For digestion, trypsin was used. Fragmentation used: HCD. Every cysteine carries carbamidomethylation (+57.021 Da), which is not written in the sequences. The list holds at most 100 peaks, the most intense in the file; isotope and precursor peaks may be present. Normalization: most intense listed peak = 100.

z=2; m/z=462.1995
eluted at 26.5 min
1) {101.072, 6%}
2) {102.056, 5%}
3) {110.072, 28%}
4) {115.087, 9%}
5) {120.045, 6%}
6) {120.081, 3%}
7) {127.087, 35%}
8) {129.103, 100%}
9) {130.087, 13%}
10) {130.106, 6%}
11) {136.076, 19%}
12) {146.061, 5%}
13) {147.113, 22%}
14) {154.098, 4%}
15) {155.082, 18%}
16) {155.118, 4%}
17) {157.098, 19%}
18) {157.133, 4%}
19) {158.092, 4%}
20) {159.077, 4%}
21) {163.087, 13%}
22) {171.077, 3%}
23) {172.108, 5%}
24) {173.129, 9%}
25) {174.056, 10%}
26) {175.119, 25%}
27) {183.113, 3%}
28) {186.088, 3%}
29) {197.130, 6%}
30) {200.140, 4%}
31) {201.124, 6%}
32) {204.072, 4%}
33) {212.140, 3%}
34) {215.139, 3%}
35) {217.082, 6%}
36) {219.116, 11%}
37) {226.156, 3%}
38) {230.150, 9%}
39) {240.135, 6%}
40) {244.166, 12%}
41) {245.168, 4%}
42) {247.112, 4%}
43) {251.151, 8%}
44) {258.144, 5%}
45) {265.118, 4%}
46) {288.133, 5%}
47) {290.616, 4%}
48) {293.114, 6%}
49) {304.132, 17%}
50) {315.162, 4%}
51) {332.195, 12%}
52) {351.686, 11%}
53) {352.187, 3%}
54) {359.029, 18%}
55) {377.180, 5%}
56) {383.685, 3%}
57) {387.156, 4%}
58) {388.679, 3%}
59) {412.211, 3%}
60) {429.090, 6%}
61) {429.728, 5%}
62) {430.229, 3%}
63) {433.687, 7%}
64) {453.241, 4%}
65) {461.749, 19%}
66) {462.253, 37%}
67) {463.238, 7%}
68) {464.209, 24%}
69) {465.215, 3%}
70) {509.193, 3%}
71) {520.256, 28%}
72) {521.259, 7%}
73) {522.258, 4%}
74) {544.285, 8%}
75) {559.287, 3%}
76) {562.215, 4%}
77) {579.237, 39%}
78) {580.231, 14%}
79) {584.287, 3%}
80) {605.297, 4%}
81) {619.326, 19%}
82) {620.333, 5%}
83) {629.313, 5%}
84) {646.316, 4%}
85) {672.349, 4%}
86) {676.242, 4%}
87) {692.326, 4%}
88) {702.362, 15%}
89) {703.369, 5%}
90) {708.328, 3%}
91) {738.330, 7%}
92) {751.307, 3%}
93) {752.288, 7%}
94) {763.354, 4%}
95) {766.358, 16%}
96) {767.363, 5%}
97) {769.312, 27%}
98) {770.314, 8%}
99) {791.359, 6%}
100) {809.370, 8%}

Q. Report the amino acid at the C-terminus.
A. R, arginine.

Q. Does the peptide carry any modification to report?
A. Yes, the peptide carries oxidation to kynurenine on W3.

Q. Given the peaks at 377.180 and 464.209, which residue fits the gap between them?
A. The observed gap, 87.029, agrees with the residue mass of serine (S), 87.032.

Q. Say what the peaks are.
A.
mz,ion
175.119,y1
377.180,y3
464.209,y4
579.237,y5
769.312,y6
433.687,y7²⁺
155.082,b2
158.092,y1-NH3
562.215,y5-NH3
751.307,y6-H2O
752.288,y6-NH3
127.087,a2
465.215,y4 isotope
770.314,y6 isotope

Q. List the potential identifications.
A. GPW(+3.99)DSSDR [90%]

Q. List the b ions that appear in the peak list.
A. b2.

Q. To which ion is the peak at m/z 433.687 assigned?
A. For m/z 433.687, the assignment is y7²⁺: the last 7 residues (PWDSSDR), charge 2+.

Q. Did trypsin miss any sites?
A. No missed cleavages.

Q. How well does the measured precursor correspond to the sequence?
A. Referenced to the computed m/z of 462.1963, the error is +6.9 ppm.